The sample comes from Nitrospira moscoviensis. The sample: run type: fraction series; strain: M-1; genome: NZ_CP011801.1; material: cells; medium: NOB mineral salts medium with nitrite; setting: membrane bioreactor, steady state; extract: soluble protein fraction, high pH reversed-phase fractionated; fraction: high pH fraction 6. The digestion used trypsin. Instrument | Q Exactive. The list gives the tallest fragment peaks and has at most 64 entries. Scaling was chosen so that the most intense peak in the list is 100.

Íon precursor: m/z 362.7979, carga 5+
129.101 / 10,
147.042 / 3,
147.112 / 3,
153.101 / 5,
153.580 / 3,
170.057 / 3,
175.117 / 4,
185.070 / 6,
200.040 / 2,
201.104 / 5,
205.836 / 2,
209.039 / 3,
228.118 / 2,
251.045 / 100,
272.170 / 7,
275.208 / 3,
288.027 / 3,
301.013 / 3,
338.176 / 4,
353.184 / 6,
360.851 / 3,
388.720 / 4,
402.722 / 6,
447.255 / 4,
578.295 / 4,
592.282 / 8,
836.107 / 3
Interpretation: KGPDGHLVFALPMGDKK
Reliability: 99%
Competing matches: n/a
PTMs: none | Calculated monoisotopic mass: 1808.9607 Da | Error: -4.2 ppm | Matched intensity: 24% | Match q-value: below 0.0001 | From protein: NmrA-like family domain-containing protein 1 (NMRAL, A0A0K2GHQ7) | Measured neutral mass: 1808.953 Da
Fragment ions: 129.101 y_1-H2O | 147.112 y_1 | 228.118 b_5²⁺ | 275.208 y_2 | 338.176 y_6²⁺ | 353.184 b_7²⁺ | 402.722 b_8²⁺ | 447.255 y_4 | 578.295 y_5 | 592.282 b_6